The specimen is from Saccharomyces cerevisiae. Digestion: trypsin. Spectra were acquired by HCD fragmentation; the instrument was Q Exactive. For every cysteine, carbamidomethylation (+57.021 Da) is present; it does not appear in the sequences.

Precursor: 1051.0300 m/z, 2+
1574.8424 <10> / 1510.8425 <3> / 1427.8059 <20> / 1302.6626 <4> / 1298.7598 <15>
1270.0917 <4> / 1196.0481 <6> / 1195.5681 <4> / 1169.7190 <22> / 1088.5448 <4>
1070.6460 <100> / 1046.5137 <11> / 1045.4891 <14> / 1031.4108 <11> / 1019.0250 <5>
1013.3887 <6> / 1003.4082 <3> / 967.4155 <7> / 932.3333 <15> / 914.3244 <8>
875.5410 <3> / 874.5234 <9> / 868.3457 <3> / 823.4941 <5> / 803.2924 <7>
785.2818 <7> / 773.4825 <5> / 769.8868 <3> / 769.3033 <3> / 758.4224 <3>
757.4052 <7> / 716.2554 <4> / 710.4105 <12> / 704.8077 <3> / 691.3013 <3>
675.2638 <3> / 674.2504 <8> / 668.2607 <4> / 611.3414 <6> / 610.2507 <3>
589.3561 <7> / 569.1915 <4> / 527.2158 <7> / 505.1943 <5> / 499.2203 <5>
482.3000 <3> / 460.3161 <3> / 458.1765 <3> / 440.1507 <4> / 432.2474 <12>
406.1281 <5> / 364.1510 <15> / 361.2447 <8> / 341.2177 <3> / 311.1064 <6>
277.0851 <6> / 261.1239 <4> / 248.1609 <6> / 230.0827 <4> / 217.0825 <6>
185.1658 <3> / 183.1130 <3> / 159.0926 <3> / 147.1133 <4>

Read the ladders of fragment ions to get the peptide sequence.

Precursor record: m/z 1051.0300 | charge 2+ | neutral mass 2100.045 Da.

y ladder from the C-terminus, baseline water + proton = 19.018:
y1 147.1133: +128.0955 = K
y2 248.1609: +101.0476 = T
y3 361.2447: +113.0838 = L/I
y4 460.3161: +99.0714 = V
y5 589.3561: +129.0400 = E
y7 773.4825: +184.1264 = possibly A + L/I (order not shown)
y8 874.5234: +101.0409 = T
y10 1070.6460: +196.1226 = possibly P + V (order not shown)
y11 1169.7190: +99.0730 = V
y12 1298.7598: +129.0408 = E
y13 1427.8059: +129.0461 = E
y14 1574.8424: +147.0365 = M(+15.99)
Subtracting the last y ion from MH+: 526.21 = an unresolved gap

b fragments, read from the N-terminus, starting with one proton (1.007):
b2 217.0825: +216.0752 = possibly D + T, or E + S (order not shown)
b3 364.1510: +147.0685 = F
b4 527.2158: +163.0648 = Y
b5 674.2504: +147.0346 = M(+15.99)
b6 803.2924: +129.0420 = E
b7 932.3333: +129.0409 = E
b8 1031.4108: +99.0775 = V

So far the sequence reads <216.0752>FYM[+15.9949]EEV<196.1226>T<184.1264>EVLTK, with masses in place of the unread parts. L = Leu or Ile.

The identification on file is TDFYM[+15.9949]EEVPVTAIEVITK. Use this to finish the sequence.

Gap 216.0752 -> TD (216.075)
Gap 196.1226 -> PV (196.121)
Gap 184.1264 -> AI (184.121)
The peptide's calculated mass is 2100.034 Da.

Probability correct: 0.99
What each peak is: 147.11 y1; 217.08 b2; 248.16 y2; 277.09 M[+15.9949]E internal; 311.11 YM[+15.9949] internal; 361.24 y3; 364.15 b3; 406.13 M[+15.9949]EE internal; 440.15 YM[+15.9949]E internal; 458.18 FYM[+15.9949] internal; 460.32 y4; 482.30 PVTAI internal; 499.22 a4; 505.19 M[+15.9949]EEV internal; 527.22 b4; 569.19 YM[+15.9949]EE internal; 589.36 y5; 610.25 b5-CH4SO; 611.34 PVTAIE internal; 674.25 b5; 773.48 y7; 785.28 b6-H2O; 803.29 b6; 874.52 y8; 914.32 b7-H2O; 932.33 b7; 1003.41 a8; 1013.39 b8-H2O; 1019.03 p-CH4SO++; 1031.41 b8; 1070.65 y10; 1169.72 y11; 1298.76 y12; 1427.81 y13; 1510.84 y14-CH4SO; 1574.84 y14